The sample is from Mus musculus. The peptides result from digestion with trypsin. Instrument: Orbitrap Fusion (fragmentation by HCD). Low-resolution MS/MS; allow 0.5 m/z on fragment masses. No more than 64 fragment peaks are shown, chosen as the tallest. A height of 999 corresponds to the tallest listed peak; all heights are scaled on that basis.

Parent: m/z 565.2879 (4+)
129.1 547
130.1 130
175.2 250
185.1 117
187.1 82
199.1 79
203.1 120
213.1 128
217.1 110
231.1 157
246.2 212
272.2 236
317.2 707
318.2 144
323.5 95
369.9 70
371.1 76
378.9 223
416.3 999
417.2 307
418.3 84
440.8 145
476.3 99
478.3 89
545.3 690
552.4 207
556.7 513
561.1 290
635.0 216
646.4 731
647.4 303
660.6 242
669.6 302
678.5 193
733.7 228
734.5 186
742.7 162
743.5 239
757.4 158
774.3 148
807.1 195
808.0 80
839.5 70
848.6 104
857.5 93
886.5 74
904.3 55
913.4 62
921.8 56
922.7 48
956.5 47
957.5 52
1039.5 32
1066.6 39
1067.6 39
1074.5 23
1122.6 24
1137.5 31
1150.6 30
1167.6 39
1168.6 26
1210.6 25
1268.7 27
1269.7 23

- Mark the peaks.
  y1 +R at 175.2, y2 +A at 246.2, y3 +A at 317.2, y4 +V at 416.3, y5 +E at 545.3, y6 +T at 646.4, y7 +Q at 774.3, b4 at 476.3, b7++ +KEF at 440.8, b9 +GE at 1066.6, b10 +T at 1167.6, b11 +T at 1268.7, b11++ at 635.0, b12++ +S at 678.5, b13++ +E at 742.7, b14++ +Q at 807.1, b15++ +T at 857.5, y7-NH3 at 757.4, y8-NH3 at 886.5, y10-NH3 at 1074.5, b10-NH3 at 1150.6, b12-H2O++ at 669.6, b15-H2O++ at 848.6, parent-H2O++++ at 561.1, y4 13C at 417.2, y6 13C at 647.4, b10 13C at 1168.6, b11 13C at 1269.7

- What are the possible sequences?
  KFSLKEFGETTSEQTEVAAR 0.99

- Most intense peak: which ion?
  The identity of the m/z 416.3 peak is y4: the last 4 residues (VAAR), charge 1+.

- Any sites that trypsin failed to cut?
  Uncut after K1 and K5; total 2.

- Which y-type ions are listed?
  y1, y2, y3, y4, y5, y6 and y7.

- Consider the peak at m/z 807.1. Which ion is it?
  Peak at m/z 807.1, assigned b14++: the first 14 residues (KFSLKEFGETTSEQ), charge 2+.